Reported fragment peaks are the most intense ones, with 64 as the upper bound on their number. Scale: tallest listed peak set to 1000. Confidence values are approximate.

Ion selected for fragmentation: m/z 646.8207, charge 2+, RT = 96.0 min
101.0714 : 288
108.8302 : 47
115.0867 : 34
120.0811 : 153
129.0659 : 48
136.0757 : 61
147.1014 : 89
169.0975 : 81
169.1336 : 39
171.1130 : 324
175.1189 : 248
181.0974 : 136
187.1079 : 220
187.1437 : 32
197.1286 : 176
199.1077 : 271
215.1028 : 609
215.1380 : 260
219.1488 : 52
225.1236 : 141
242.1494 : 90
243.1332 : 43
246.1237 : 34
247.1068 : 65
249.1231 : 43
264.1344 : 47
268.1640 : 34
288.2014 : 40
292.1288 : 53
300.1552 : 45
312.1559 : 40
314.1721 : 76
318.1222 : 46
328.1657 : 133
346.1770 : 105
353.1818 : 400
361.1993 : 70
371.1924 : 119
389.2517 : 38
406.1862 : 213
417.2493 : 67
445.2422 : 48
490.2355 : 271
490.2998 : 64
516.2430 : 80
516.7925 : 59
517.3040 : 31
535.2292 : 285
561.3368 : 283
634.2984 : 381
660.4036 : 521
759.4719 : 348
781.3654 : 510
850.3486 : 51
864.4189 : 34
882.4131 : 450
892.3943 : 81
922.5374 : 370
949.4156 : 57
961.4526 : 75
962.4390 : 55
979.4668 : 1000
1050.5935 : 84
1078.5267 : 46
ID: VDVPTFVEAC(cam)R - 99%
Modified residues: carbamidomethylation on C10 | Calculated monoisotopic mass: 1291.6231 Da | Backbone bonds with an ion: 8 of 10 | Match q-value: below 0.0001 | Protein: Uncharacterized protein (CHLRE_01g017650v5, A0A2K3E5X9) | Residues: 184-194 | Species: Chlamydomonas reinhardtii | Measured neutral mass: 1291.627 Da
Assignments:
- y8, 979.4668
- b2, 215.1028
- y6, 781.3654
- y7, 882.4131
- y5, 634.2984
- internal PT-CO, 171.1130
- y4, 535.2292
- internal PT, 199.1077
- y8++, 490.2355
- y1, 175.1189
- a2, 187.1079
- y3, 406.1862
- internal VP, 197.1286
- imm F, 120.0811
- internal PT-H2O, 181.0974
- internal PTF-H2O, 328.1657
- internal PTF, 346.1770
- b3, 314.1721
- y8-H2O, 961.4526
- y8-NH3, 962.4390
- internal VPTF, 445.2422
- y9, 1078.5267
- y2-NH3, 318.1222
- internal VEA, 300.1552
- internal TF, 249.1231
- internal DVP, 312.1559
- internal VP-CO, 169.1336

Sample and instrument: The material is from Chlamydomonas reinhardtii. Experimental condition: strain: 21gr (CC-1690, mt+); genotype: wild type; material: cilia. Protein cleavage by trypsin. Instrument = Q Exactive HF; fragmentation = HCD.